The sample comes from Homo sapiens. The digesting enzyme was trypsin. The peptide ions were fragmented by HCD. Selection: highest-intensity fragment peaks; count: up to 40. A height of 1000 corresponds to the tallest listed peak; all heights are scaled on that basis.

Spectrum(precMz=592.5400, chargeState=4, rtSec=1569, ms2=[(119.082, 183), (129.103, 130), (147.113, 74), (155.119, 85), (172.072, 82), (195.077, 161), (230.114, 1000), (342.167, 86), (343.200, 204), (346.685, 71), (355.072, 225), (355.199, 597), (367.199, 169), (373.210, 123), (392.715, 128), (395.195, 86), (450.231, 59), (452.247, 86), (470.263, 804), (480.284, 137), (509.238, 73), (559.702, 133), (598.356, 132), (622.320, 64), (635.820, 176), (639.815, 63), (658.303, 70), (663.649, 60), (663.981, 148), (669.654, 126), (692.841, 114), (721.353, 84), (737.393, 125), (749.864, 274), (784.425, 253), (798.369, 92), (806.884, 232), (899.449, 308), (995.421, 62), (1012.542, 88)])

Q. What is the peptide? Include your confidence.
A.
#1 TQIPDTVNGGNSGNLDGEKPPEK 0.90

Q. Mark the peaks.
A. y1 +K at 147.113; y3 +PE at 373.210; y4 +P at 470.263; y5 +K at 598.356; y7 +GE at 784.425; y7²⁺ at 392.715; y8 +D at 899.449; y8²⁺ at 450.231; y9 +L at 1012.542; y12²⁺ +SGN at 635.820; y13²⁺ +N at 692.841; y14²⁺ +G at 721.353; y15²⁺ +G at 749.864; y16²⁺ +N at 806.884; b2 +TQ at 230.114; b3 +I at 343.200; y1-H2O at 129.103; y3-H2O at 355.199; y16-NH3²⁺ at 798.369; b7-H2O at 737.393; internal NG at 172.072

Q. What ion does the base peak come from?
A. What appears at m/z 230.114 is b2, namely the first 2 residues (TQ), charge 1+.

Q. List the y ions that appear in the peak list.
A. y1, y3, y4, y5, y7, y8, y9, y12, y13, y14, y15 and y16.

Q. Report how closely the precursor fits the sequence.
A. Theoretical m/z 592.5410; mass error -1.7 ppm.

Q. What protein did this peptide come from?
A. Ras-related protein Rab-27B (RAB27B, O00194), residues 192 to 214.